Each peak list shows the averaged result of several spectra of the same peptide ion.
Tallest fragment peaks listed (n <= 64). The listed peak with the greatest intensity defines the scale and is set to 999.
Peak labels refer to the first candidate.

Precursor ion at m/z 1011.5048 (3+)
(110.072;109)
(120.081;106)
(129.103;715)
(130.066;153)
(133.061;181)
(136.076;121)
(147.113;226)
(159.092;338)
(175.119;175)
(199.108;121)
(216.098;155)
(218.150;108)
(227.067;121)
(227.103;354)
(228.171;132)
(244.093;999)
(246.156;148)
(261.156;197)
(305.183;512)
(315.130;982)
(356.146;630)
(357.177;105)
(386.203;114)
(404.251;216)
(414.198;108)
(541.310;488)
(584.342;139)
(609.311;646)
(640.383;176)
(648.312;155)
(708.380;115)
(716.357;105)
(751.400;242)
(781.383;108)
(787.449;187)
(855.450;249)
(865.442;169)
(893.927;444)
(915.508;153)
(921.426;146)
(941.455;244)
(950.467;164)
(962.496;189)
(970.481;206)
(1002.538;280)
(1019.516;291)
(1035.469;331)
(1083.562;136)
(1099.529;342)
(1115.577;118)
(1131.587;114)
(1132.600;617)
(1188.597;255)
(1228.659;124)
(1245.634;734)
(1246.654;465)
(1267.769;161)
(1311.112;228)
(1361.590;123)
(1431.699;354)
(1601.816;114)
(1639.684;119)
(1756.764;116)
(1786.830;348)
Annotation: 110.072: immonium H | 120.081: immonium F | 129.103: y1-H2O | 136.076: immonium Y | 147.113: y1 | 159.092: immonium W | 199.108: int. PE-CO | 216.098: int. SQ | 218.150: y2 | 227.103: int. PE | 228.171: b2 | 244.093: int. GGE | 305.183: y3 | 356.146: int. PEE | 404.251: y4 | 541.310: y5 | 640.383: y6 | 716.357: y13^2+ | 787.449: y7 | 893.927: y16^2+ | 915.508: y8 | 941.455: y17-H2O^2+ | 950.467: y17^2+ | 1002.538: y9 | 1115.577: b10-H2O | 1131.587: y10 | 1188.597: y11 | 1228.659: b11-H2O | 1245.634: y12 | 1246.654: y12 isotope | 1431.699: y13 | 1601.816: b14 | 1786.830: y16
First choice: VKN(+0.98)ELSQYGILPEEWGGESQFVHVSAK, 0.95
Modified residues: deamidation on N3 | Calculated mass: 3031.4927 Da | Intensity explained: 58% | Organism: Escherichia coli | Residues the ladder does not order: V1-K2, N3-I10, P12-E14

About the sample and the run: The sample derives from Escherichia coli. The data were collected using HCD fragmentation.